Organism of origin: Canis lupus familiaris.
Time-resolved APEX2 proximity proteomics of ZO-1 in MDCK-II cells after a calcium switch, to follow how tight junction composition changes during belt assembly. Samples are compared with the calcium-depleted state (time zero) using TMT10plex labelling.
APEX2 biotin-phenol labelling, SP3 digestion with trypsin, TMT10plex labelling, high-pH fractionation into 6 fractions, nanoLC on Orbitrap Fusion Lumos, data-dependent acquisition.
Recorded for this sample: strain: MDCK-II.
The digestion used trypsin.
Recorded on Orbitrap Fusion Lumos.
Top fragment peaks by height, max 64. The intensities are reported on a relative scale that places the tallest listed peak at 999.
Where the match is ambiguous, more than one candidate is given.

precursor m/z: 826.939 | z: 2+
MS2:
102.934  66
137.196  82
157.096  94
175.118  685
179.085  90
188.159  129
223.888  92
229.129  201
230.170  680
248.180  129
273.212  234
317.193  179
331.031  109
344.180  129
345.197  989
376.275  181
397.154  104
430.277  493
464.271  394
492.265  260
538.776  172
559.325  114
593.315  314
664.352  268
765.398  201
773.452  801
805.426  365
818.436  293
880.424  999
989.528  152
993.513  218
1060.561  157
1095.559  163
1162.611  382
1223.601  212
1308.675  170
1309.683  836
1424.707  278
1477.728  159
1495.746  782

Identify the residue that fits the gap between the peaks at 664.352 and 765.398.
The observed gap, 101.046, agrees with the residue mass of threonine (T), 101.048.

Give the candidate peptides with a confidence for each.
(tmt)-DFTATDLTELAAR
How sure: 99%

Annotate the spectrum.
- 175.118: y1
- 229.129: y2-NH3
- 230.170: cleaved tag
- 317.193: y3
- 344.180: LTE internal
- 345.197: b1
- 430.277: y4
- 464.271: a2
- 492.265: b2
- 559.325: y5
- 593.315: b3
- 664.352: b4
- 765.398: b5
- 773.452: y7
- 880.424: b6
- 989.528: y9
- 993.513: b7
- 1060.561: y10
- 1223.601: b9
- 1308.675: y12

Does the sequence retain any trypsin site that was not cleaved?
The peptide contains none.